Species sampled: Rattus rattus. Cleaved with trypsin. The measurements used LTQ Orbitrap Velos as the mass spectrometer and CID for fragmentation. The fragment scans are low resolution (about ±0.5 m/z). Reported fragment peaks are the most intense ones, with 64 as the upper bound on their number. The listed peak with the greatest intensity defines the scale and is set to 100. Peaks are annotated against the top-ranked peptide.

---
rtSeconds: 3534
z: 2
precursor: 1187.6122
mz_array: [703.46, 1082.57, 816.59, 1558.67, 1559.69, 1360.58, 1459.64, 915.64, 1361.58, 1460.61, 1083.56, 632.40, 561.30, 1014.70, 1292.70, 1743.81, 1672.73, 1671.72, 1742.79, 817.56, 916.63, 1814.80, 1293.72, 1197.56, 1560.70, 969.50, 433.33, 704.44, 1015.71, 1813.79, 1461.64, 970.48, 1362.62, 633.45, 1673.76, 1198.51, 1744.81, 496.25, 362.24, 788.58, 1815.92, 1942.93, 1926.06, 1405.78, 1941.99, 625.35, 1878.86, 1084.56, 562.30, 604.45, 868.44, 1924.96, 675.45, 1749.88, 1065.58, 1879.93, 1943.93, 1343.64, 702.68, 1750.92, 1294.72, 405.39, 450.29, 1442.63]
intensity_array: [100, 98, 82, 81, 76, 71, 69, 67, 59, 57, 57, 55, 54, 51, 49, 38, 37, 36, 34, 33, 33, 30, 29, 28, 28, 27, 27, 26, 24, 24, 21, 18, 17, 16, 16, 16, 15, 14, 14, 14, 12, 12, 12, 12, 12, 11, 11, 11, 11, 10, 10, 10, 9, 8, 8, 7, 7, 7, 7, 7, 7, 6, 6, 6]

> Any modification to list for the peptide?
Yes, the peptide bears an iTRAQ 8-plex tag on the N-terminus.

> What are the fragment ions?
496.25 y4, 625.35 y5 +E, 868.44 y7 +NE, 969.50 y8 +T, 1082.57 y9 +I, 1197.56 y10 +D, 1360.58 y11 +Y, 1459.64 y12 +V, 1558.67 y13 +V, 1671.72 y14 +I, 1742.79 y15 +A, 1813.79 y16 +A, 1941.99 y17 +Q, 362.24 b1 +(itraq8)-G, 433.33 b2 +A, 561.30 b3 +Q, 632.40 b4 +A, 703.46 b5 +A, 816.59 b6 +I, 915.64 b7 +V, 1014.70 b8 +V, 1292.70 b10 +YD, 1405.78 b11 +I, 1749.88 b14 +TNE, 1878.86 b15 +E, 1065.58 y9-NH3, 1343.64 y11-NH3, 1442.63 y12-NH3, 1924.96 y17-NH3, 405.39 a2, 604.45 a4, 675.45 a5, 788.58 a6, 562.30 b3 iso1, 633.45 b4 iso1, 704.44 b5 iso1, 817.56 b6 iso1, 916.63 b7 iso1, 970.48 y8 iso1, 1015.71 b8 iso1, 1083.56 y9 iso1, 1198.51 y10 iso1, 1293.72 b10 iso1, 1361.58 y11 iso1, 1460.61 y12 iso1, 1559.69 y13 iso1, 1672.73 y14 iso1, 1743.81 y15 iso1, 1750.92 b14 iso1, 1814.80 y16 iso1, 1879.93 b15 iso1, 1926.06 y17-NH3 iso1, 1942.93 y17 iso1

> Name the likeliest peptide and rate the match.
* (itraq8)-GAQAAIVVYDITNEESFSR 0.99

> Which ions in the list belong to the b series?
b1, b2, b3, b4, b5, b6, b7, b8, b10, b11, b14 and b15.

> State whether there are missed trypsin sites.
None.

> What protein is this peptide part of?
Ras-related protein Rab-5A (Rab5a, M0RC99, Rattus norvegicus), residues 92 to 110.